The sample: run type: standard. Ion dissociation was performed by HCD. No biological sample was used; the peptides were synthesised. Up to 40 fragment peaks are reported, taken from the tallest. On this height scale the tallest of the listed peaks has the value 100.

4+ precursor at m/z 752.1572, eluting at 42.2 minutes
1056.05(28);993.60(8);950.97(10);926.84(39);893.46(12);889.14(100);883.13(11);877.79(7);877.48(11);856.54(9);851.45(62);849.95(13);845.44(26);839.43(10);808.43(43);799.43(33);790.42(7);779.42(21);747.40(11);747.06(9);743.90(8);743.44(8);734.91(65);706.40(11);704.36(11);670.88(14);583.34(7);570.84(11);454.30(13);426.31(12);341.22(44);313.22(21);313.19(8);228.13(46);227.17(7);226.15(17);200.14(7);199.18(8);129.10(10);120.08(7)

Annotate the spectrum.
y24+++ at 889.14; y13++ at 734.91; y23+++ at 851.45; b3 at 228.13; b4 at 341.22; y22+++ at 808.43; y25+++ at 926.84; y14++ at 799.43; y19++ at 1056.05; y21+++ at 779.42; a4 at 313.22; internal PK at 226.15; y11++ at 670.88; b5 at 454.30; y15++ at 849.95; y16++ at 893.46; a5 at 426.31; y9++ at 570.84; y19+++ at 704.36; y12++ at 706.40; y17++ at 950.97; y20+++ at 747.06; y7 at 856.54; internal SPK at 313.19; y6 at 743.44; y8 at 993.60; internal II-CO at 199.18; b6 at 583.34; a3 at 200.14; y14-H2O++ at 790.42; immonium F at 120.08; internal II at 227.17

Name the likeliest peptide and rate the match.
GGIILESPKPLDSTEGAAEFHLNNLKVR (99%)

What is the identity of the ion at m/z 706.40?
m/z: 706.40 | Ion: y12++ | Description: the last 12 residues (AAEFHLNNLKVR), charge 2+

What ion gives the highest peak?
Peak m/z 889.14 -> y24+++: the last 24 residues (LESPKPLDSTEGAAEFHLNNLKVR), charge 3+.